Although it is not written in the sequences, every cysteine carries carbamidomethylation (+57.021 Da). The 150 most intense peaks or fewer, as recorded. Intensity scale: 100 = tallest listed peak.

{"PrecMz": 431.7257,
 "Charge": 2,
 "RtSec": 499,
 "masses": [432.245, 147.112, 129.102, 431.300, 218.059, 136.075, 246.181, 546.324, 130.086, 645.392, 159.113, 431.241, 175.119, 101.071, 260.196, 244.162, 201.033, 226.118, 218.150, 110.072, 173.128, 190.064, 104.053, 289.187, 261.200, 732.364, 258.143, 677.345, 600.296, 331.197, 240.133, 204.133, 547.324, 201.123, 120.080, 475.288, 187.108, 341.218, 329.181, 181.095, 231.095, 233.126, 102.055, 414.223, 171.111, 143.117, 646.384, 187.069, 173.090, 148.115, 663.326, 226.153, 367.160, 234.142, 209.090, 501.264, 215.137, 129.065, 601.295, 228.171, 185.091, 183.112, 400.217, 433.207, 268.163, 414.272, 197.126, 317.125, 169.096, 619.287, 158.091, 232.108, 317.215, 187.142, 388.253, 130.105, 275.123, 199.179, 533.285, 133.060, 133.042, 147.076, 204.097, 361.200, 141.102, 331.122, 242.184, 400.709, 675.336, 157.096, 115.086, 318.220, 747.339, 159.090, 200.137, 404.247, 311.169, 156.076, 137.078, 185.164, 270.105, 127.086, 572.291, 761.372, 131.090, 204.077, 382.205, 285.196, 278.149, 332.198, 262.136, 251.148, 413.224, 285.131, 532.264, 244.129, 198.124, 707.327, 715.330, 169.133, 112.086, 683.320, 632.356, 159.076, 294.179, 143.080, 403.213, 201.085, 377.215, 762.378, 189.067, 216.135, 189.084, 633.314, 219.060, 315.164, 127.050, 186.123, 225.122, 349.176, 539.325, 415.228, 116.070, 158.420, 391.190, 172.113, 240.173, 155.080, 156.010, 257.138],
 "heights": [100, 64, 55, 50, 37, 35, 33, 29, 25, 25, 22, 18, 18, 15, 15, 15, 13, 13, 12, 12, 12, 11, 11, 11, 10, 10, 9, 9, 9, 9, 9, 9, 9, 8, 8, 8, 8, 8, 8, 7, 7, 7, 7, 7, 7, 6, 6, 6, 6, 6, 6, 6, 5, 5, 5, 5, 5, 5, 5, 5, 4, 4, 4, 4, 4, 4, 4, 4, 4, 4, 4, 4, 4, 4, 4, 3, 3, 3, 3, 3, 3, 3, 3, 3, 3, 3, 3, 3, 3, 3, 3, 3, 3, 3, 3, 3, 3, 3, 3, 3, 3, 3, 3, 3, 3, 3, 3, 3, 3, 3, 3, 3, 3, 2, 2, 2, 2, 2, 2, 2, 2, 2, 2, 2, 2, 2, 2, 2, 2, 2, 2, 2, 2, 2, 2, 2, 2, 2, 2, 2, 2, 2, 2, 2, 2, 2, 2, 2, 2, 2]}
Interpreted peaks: 129.10 -> y1-H2O; 130.09 -> y1-NH3; 130.11 -> y1-H2O isotope; 131.09 -> y1-NH3 isotope; 133.04 -> Imm-C(cam); 147.11 -> y1; 148.12 -> y1 isotope; 190.06 -> a2; 200.14 -> y2-H2O; 201.12 -> y2-NH3; 218.06 -> b2; 218.15 -> y2; 219.06 -> b2 isotope; 240.13 -> internal-VAS-H2O; 258.14 -> internal-VAS; 289.19 -> y3; 317.13 -> b3; 329.18 -> internal-ASVA; 388.25 -> y4; 403.21 -> y8++; 475.29 -> y5; 546.32 -> y6; 547.32 -> y6 isotope; 645.39 -> y7
Putative peptide: GCVASVAAK, probability 0.99
Modified residues: only the fixed ones
Matched intensity: 30%
Bonds covered: 8 of 8
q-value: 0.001
Measured neutral mass: 861.437 Da

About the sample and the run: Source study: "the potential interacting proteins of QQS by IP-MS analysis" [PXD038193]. Species: Arabidopsis thaliana. Recorded for this sample: material: anthers; time: flower stage 12-15; genotype: wild type; extract: anti-FLAG immunoprecipitation. The protein sample was treated with trypsin for digestion. Measured on LTQ (HCD).